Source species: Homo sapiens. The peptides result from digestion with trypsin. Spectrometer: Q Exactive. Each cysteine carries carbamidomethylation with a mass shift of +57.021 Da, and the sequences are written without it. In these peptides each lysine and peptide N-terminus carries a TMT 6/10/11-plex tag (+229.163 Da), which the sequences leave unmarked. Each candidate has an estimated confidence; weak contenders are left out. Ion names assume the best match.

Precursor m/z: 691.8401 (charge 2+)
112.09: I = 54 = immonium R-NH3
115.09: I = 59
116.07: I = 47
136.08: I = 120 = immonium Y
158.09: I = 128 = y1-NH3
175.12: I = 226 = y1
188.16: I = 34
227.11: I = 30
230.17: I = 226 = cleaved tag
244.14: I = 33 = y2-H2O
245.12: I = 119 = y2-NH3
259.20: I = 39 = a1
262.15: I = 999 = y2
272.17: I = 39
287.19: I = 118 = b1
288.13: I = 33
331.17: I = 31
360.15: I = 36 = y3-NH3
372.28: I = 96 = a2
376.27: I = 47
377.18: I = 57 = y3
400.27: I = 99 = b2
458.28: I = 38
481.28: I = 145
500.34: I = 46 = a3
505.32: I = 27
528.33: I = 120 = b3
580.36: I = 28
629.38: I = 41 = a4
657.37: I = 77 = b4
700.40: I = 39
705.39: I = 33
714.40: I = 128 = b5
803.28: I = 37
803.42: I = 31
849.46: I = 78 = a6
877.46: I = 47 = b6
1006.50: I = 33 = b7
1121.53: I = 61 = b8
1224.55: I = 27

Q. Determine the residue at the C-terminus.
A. Arginine, i.e. R.

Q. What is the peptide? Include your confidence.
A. GLQEGYEN[Deamidated]SR
Probability: 99%

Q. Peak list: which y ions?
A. y1, y2 and y3.

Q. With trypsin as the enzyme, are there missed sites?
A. Zero.